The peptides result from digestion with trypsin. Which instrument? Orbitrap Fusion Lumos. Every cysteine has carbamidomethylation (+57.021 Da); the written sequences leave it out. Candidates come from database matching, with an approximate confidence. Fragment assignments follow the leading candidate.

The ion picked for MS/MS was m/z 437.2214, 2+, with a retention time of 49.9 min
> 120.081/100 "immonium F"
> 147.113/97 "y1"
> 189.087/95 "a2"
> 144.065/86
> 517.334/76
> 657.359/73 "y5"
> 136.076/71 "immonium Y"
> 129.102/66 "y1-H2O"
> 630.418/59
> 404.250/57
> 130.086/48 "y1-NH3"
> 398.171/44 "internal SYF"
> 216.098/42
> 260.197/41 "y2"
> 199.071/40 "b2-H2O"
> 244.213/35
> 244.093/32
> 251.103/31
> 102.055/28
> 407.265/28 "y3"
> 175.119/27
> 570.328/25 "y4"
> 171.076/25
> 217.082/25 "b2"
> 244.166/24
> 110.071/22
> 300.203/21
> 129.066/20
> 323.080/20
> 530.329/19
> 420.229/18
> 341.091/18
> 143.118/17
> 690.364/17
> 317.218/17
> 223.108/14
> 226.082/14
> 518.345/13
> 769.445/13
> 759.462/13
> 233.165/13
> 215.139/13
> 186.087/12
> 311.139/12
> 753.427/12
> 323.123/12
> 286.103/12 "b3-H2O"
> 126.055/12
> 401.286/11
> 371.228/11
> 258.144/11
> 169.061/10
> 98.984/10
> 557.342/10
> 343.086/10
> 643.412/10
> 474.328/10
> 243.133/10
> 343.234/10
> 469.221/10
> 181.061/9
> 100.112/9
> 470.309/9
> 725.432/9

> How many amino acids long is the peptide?
It has 7 residues.

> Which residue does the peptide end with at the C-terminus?
Residue: lysine (K).

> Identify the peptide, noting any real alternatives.
DTSYFIK - 99%
Probable second peptide in the scan: NELLSGIK (2+), giving b2 244.093, y3 317.218, y4 404.250, y5 517.334, y6 630.418, y7 759.462